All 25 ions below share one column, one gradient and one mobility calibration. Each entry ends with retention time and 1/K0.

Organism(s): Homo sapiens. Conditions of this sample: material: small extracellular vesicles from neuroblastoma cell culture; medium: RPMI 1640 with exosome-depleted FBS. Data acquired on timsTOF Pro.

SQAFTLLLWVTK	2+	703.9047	55.3	0.989
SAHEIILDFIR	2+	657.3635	40.2	0.957
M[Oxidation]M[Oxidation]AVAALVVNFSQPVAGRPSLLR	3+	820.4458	44.7	1.087
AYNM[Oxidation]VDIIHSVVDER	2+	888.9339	33.6	1.104
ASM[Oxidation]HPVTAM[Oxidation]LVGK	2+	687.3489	14.1	1.008
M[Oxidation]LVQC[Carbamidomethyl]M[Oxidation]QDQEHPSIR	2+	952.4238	14.9	1.115
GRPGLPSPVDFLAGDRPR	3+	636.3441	35.5	0.917
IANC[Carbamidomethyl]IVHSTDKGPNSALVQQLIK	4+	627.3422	32.5	0.896
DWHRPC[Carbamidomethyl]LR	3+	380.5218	13.5	0.713
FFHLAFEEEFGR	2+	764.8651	42.1	1.031
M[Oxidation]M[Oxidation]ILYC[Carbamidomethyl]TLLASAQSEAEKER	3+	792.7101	40.5	1.062
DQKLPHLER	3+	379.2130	13.1	0.742
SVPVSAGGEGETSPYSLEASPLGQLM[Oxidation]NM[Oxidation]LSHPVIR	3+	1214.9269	50.4	1.102
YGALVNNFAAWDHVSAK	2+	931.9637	36.9	1.163
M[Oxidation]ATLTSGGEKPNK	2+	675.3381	9.2	0.983
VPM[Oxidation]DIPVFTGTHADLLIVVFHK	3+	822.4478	50.2	1.082
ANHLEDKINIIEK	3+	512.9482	20.7	0.790
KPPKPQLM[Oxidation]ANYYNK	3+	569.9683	12.9	0.844
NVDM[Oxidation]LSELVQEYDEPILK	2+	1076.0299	51.4	1.208
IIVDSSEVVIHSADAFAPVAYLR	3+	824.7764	49.6	1.130
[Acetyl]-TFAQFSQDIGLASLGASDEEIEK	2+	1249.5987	54.4	1.313
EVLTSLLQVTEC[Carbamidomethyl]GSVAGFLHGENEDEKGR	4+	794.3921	49.2	1.022
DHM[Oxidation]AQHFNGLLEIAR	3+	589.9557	28.8	0.831
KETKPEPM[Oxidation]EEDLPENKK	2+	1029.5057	9.6	1.144
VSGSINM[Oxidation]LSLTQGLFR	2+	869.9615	44.3	1.096